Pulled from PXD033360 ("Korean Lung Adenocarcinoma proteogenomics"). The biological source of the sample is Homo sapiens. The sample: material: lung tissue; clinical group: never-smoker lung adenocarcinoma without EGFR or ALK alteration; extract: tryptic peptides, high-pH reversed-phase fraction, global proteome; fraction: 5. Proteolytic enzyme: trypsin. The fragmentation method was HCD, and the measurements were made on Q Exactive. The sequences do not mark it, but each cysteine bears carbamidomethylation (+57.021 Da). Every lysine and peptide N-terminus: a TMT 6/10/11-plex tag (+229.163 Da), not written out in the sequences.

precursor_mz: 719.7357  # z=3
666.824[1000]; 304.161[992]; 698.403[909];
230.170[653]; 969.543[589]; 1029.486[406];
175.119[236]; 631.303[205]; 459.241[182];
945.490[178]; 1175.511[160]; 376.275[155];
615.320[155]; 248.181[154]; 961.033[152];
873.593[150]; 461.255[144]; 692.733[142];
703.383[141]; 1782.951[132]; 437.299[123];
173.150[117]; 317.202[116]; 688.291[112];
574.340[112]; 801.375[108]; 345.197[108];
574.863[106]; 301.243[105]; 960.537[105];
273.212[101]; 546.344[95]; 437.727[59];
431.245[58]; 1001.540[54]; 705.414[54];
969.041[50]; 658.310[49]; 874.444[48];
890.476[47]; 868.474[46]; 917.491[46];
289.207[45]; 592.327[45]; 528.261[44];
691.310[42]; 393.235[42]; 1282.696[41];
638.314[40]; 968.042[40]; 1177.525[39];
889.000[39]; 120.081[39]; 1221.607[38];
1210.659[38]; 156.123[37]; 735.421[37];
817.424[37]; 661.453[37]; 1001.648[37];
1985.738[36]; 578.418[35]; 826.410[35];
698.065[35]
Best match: SSGIENGAFQGM[Oxidation]KK (probable)
Theoretical neutral mass: 2156.1868 Da | Mass error: -0.7 ppm | Cleavages seen: 8 of 13 | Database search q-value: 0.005 | Protein match: Decorin (DCN, P07585) | Precursor neutral mass: 2156.185 Da | Residues whose order the peaks leave open: S2-G3, F9-K13
Ions assigned: 120.08 is imm(F) | 230.17 is tag ion | 289.21 is a1 | 317.20 is b1 | 376.28 is y1 | 461.26 is b3 | 546.34 is a4 | 574.34 is b4 | 698.40 is prec-CH4SO^3 | 703.38 is b5 | 817.42 is b6 | 868.47 is y12-H2O^2 | 873.59 is y4-CH4SO | 874.44 is b7 | 917.49 is a8 | 945.49 is b8 | 1001.65 is y5-CH4SO